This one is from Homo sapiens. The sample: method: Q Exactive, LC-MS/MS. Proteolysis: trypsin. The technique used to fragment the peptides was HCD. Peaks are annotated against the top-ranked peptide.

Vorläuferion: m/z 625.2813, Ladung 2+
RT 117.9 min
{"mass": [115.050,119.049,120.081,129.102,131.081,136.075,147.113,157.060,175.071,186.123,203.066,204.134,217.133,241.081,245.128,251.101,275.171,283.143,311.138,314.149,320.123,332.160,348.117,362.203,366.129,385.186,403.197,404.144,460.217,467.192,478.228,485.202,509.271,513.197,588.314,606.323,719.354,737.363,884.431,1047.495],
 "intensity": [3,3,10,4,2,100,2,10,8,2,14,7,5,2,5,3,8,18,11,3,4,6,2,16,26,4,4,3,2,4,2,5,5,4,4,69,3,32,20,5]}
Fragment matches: {"147.11": "y1", "204.13": "y2", "275.17": "y3", "362.20": "y4", "509.27": "y5", "606.32": "y6", "737.36": "y7", "884.43": "y8", "1047.50": "y9", "203.07": "b2", "366.13": "b3", "513.20": "b4", "129.10": "y1-H2O", "186.12": "y2-H2O", "588.31": "y6-H2O", "719.35": "y7-H2O", "348.12": "b3-H2O", "175.07": "a2", "485.20": "a4", "217.13": "PF-CO internal", "245.13": "PF internal", "283.14": "YF-CO internal", "311.14": "YF internal", "314.15": "PFS-H2O internal", "332.16": "PFS internal", "403.20": "PFSA internal", "460.22": "PFSAG internal", "120.08": "immonium F", "136.08": "immonium Y"}
Likeliest peptide: SDYFMPFSAGK
Match confidence: likely, 80%
Alternative assignments: SN(deam)YFMPFSAGK [unlikely, 10%]
Another sequence also explains some of the peaks.